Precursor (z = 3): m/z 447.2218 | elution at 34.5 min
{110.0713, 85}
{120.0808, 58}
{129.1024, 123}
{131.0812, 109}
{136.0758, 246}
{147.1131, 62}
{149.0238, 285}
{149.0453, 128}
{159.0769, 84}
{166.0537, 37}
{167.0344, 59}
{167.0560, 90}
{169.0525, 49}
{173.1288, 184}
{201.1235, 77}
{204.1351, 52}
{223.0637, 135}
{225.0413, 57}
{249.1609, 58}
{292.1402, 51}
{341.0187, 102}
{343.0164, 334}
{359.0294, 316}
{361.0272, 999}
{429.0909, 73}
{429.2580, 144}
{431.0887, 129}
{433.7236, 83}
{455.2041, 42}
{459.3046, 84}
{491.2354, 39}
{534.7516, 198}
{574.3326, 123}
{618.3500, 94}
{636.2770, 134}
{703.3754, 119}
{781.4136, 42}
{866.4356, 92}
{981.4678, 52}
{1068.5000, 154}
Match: ASISDYEDGVRK - near certain
Mods: none
Formula: C56H90N16O22
Mass error: +1.5 ppm
Cleavages seen: 8 of 11
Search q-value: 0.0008
Protein match: Complement C3 (c3a.2, Q3MU74)
Location: 910-921
Precursor neutral mass: 1338.644 Da
Peak identities: 129.1024 -> y1-H2O; 131.0812 -> a2; 136.0758 -> immonium Y; 147.1131 -> y1; 159.0769 -> b2; 433.7236 -> y7(2+); 459.3046 -> y4; 491.2354 -> y8(2+); 534.7516 -> y9(2+); 574.3326 -> y5; 703.3754 -> y6; 866.4356 -> y7; 981.4678 -> y8; 1068.5000 -> y9

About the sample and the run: Sampled organism(s): Danio rerio. Tissue lysis in NP-40 buffer, reduction/alkylation, protein aggregation capture on magnetic beads, trypsin/LysC digestion, C18 desalting; nanoLC 50 cm C18, 195 min gradient, Orbitrap Exploris 480 DDA Top15 HCD. Conditions of this sample: material: gut; genotype: wild type. Peptides were generated by digestion with trypsin. Note that the data were acquired on Orbitrap Exploris 480 with HCD fragmentation.